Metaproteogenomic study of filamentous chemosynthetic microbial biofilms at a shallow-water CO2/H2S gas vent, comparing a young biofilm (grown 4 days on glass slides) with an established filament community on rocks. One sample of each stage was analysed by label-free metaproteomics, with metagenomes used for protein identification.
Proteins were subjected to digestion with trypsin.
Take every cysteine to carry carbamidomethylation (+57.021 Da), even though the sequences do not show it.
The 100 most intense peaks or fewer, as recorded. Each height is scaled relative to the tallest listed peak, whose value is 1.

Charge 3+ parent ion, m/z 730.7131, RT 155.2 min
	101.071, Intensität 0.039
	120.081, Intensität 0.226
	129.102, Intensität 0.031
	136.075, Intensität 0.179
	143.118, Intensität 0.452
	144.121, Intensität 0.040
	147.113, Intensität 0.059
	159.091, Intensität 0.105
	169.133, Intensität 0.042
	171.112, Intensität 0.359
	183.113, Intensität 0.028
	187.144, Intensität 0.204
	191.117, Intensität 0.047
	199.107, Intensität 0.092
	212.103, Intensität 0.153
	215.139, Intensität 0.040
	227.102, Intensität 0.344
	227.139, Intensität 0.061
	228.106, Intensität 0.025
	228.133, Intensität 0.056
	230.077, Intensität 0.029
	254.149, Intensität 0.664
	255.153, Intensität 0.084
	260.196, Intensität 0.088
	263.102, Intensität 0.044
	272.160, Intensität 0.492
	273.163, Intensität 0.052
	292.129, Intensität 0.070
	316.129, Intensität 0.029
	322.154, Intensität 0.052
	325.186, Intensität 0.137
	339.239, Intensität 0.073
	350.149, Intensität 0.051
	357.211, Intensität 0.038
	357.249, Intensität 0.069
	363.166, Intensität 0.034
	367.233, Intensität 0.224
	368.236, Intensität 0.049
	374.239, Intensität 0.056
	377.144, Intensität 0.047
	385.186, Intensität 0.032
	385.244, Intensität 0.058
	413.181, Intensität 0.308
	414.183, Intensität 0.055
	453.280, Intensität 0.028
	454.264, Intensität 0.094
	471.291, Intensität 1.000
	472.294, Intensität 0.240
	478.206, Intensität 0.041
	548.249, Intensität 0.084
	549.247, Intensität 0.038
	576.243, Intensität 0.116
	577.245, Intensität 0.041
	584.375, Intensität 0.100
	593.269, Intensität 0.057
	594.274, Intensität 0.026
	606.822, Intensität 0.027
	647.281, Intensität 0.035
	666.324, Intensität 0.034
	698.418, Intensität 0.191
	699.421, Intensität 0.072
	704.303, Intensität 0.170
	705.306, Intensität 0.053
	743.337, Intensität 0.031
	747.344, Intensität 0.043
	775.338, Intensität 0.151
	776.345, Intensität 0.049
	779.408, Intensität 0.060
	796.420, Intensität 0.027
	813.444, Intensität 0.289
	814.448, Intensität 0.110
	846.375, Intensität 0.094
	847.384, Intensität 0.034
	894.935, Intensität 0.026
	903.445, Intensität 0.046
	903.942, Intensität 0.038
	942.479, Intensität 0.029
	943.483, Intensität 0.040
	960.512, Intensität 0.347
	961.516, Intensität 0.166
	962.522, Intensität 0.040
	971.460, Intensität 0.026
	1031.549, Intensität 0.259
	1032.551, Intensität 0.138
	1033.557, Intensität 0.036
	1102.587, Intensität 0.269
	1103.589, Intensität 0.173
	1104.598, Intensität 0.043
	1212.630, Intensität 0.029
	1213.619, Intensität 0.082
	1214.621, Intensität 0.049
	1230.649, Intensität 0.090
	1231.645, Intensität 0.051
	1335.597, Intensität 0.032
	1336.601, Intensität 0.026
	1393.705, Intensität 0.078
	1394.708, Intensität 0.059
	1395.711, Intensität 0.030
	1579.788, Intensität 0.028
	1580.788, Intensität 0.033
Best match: AVTIPEWYQAAFDNLPNLK
Conf.: 0.99
Modifications: none; Calculated mass: 2189.1157 Da; Precursor error: +0.8 ppm; Share of listed intensity explained: 92%; Cleavages seen: 16 of 18; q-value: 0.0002; Neutral mass: 2189.117 Da; Order not fixed by the main ion series: A1-V2, P5-E6
Assignments: imm(Q) 101.07, imm(F) 120.08, y1-H2O 129.10, imm(Y) 136.08, a2 143.12, a2+i 144.12, y1 147.11, imm(W) 159.09, b2 171.11, int. TI-CO 187.14, int. PE-CO 199.11, int. PN 212.10, int. TI 215.14, int. PE 227.10, int. PE+i 228.11, int. NL 228.13, int. DN 230.08, b3-H2O 254.15, b3-H2O+i 255.15, y2 260.20, int. FD 263.10, b3 272.16, b3+i 273.16, int. YQ 292.13, int. EW 316.13, int. WY-CO 322.15, int. NLP 325.19, int. WY 350.15, y3-NH3 357.21, a4 357.25, int. YQA 363.17, b4-H2O 367.23, b4-H2O+i 368.24, y3 374.24, int. FDN 377.14, b4 385.24, int. PEW 413.18, int. PEW+i 414.18, y4-H2O 453.28, y4-NH3 454.26, y4 471.29, y4+i 472.29, int. WYQ 478.21, int. WYQA 549.25, int. PEWY 576.24, int. PEWY+i 577.25, y5 584.38, y11-H2O^2 606.82, y6 698.42, y6+i 699.42, int. PEWYQ 704.30, int. PEWYQ+i 705.31, int. PEWYQA 775.34, int. PEWYQA+i 776.35, b7-H2O 779.41, y7-NH3 796.42, y7 813.44, y7+i 814.45, y15-NH3^2 894.94, y15^2 903.45, y15^2+i 903.94, y8-NH3 943.48, y8 960.51, y8+i 961.52, y8+2i 962.52, y9 1031.55, y9+i 1032.55, y9+2i 1033.56, y10 1102.59, y10+i 1103.59, y10+2i 1104.60, y11-H2O 1212.63, y11-NH3 1213.62, y11-NH3+i 1214.62, y11 1230.65, y11+i 1231.65, y12 1393.71, y12+i 1394.71, y12+2i 1395.71, y13 1579.79, y13+i 1580.79